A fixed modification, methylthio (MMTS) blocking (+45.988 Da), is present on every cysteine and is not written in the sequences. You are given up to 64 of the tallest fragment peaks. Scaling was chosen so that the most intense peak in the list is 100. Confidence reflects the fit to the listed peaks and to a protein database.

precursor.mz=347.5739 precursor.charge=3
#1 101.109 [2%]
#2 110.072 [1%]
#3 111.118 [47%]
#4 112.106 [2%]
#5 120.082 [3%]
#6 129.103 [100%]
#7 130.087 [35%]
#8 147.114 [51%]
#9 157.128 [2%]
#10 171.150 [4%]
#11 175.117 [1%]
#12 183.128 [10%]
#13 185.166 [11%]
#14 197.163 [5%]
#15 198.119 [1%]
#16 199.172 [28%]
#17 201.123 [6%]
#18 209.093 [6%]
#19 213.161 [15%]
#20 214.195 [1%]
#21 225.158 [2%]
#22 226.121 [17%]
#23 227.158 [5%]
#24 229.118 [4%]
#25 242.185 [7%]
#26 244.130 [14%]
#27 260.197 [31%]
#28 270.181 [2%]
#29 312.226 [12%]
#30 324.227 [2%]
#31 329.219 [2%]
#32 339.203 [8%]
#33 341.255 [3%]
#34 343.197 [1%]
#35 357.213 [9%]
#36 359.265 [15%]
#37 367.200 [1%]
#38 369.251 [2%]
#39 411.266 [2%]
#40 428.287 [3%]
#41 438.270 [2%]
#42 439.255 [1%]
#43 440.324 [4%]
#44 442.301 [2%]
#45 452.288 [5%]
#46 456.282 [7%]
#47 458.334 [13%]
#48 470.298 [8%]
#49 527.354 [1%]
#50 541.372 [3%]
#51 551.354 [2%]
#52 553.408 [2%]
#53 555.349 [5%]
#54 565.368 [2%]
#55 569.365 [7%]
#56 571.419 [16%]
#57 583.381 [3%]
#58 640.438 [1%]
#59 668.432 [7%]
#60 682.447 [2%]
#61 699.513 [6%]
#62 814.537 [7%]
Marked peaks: 147.114 is y1 +K; 260.197 is y2 +L; 359.265 is y3 +V; 458.334 is y4 +V; 571.419 is y5 +L; 699.513 is y6 +K; 814.537 is y7 +D; 470.298 is b4; 583.381 is b5 +L; 682.447 is b6 +V; 129.103 is y1-H2O; 130.087 is y1-NH3; 242.185 is y2-H2O; 341.255 is y3-H2O; 440.324 is y4-H2O; 452.288 is b4-H2O; 565.368 is b5-H2O; 442.301 is a4; 312.226 is int. LVV; 357.213 is int. LDK; 456.282 is int. DKLV; 101.109 is Imm-K
Candidate: LLDKLVVLK [firm, 99%]
Mods: none
Elemental formula: C50H93N11O12
Precursor error: -0.6 ppm
Bond coverage: 7 of 8
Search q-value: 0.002
Measured neutral mass: 1039.700 Da
Order not shown by the fragments: none

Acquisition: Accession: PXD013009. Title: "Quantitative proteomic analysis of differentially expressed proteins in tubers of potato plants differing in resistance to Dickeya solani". The sample was prepared from Solanum tuberosum. Recorded for this sample: material: tuber tissue. The protein sample was treated with trypsin for digestion. MS used: Q Exactive.